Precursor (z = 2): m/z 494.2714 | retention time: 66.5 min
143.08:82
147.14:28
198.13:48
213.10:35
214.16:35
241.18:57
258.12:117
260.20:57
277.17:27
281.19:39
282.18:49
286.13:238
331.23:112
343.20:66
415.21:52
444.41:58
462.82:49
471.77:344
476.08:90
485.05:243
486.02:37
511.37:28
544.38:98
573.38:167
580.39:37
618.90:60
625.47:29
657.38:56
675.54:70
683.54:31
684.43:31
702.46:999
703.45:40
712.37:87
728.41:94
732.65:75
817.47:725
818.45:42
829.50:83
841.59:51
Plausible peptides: {"[Carbamidomethyl]-IDEELALK": "80%", "another sequence or form": "20%"}
Precursor neutral mass: 986.528 Da
Fragment assignments: 702.46 y6; 817.47 y7; 286.13 b2; 573.38 y5; 258.12 a2; 331.23 y3; 544.38 b4; 728.41 b6; 143.08 a1; 444.41 y4; 260.20 y2; 657.38 b5; 415.21 b3; 841.59 b7; 818.45 y7 isotope; 703.45 y6 isotope; 684.43 y6-H2O; 147.14 y1

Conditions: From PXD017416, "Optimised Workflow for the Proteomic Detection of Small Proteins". The analysed material came from Bacillus subtilis subsp. subtilis str. 168. Conditions of this sample: strain: 168 trp+; material: cells; extract: trypsin digest; method: LTQ Orbitrap Elite, CID. The sample was digested using trypsin. Fragmentation = CID. The fragment scans are low resolution (about ±0.5 m/z).